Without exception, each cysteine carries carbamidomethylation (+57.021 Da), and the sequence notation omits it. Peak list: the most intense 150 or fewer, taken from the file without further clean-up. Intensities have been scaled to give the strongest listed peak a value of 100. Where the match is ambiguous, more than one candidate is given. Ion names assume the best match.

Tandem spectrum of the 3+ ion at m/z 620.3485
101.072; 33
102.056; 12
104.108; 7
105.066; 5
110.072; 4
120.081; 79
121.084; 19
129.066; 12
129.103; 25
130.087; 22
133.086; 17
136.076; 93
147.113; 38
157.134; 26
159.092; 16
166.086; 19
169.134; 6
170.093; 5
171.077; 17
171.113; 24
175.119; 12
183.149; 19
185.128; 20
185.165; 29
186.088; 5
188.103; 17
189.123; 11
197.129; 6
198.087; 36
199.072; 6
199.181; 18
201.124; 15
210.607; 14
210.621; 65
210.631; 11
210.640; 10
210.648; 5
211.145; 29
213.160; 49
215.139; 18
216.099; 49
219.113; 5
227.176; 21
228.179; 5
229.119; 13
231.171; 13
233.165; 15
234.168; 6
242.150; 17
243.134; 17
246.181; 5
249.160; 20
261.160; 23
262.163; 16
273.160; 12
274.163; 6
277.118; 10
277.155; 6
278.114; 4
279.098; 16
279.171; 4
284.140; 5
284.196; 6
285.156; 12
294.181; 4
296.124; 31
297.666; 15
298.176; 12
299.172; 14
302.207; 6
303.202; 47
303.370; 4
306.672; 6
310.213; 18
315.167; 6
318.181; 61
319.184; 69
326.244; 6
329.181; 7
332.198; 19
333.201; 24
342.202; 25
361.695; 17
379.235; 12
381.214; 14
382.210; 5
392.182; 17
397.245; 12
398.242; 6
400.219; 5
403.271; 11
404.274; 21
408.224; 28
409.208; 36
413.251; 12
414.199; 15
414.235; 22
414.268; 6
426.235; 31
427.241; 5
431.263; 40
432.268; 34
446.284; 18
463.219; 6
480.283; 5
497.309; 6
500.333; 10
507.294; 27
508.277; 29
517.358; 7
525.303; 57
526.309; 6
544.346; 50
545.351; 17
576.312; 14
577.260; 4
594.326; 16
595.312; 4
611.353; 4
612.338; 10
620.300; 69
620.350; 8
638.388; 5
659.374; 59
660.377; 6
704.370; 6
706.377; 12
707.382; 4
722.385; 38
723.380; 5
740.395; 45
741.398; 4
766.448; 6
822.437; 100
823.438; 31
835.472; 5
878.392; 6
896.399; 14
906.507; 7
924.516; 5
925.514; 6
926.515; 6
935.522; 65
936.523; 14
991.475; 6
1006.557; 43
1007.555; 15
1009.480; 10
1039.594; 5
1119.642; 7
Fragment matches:
101.072 a_1
129.103 y_1-H2O
130.087 y_1-NH3
136.076 immonium Y
147.113 y_1
157.134 internal-LA-CO
183.149 internal-PL-CO
185.128 internal-LA
185.165 internal-LV-CO
186.088 internal-QG
188.103 a_2
198.087 b_2-H2O
199.072 b_2-NH3
201.124 internal-DI-CO
211.145 internal-PL
213.160 internal-LV
216.099 b_2
229.119 internal-DI
242.150 internal-QL
246.181 y_2
249.160 internal-LY-CO
277.155 internal-LY
279.098 internal-YD
285.156 a_3
296.124 b_3-NH3
298.176 internal-SPL
299.172 internal-IQG
303.202 y_3
310.213 internal-PLV
315.167 internal-VSQ
329.181 internal-SQL
392.182 internal-LYD
397.245 internal-SPLV
398.242 a_4
400.219 internal-SQLA
408.224 b_4-H2O
409.208 b_4-NH3
413.251 y_4-H2O
414.199 internal-DIQG
414.235 y_4-NH3
426.235 b_4
427.241 b_4 13C
431.263 y_4
463.219 internal-ALYD
497.309 a_5
507.294 b_5-H2O
508.277 b_5-NH3
525.303 b_5
526.309 b_5 13C
544.346 y_5
545.351 y_5 13C
594.326 b_6-H2O
595.312 b_6-NH3
612.338 b_6
620.350 precursor^3
638.388 internal-PLVSQL
659.374 y_6
660.377 y_6 13C
722.385 b_7-H2O
740.395 b_7
741.398 b_7 13C
822.437 y_7
823.438 y_7 13C
835.472 b_8-H2O
906.507 b_9-H2O
924.516 b_9
925.514 b_9 13C
926.515 b_9 13C2
935.522 y_8
936.523 y_8 13C
1006.557 y_9
1007.555 y_9 13C
1119.642 y_10
Proposed peptide: QSPLVSQLALYDIQGVK - very strong
PTMs: none
Intensity explained: 59%
Backbone bonds with an ion: 14 of 16
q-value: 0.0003

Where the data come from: Source species: Macrostomum lignano. Recorded for this sample: strain: DV1; material: tail tissue; extract: deglycosylated. The peptides result from digestion with trypsin. Acquisition details: instrument Q Exactive, fragmentation HCD.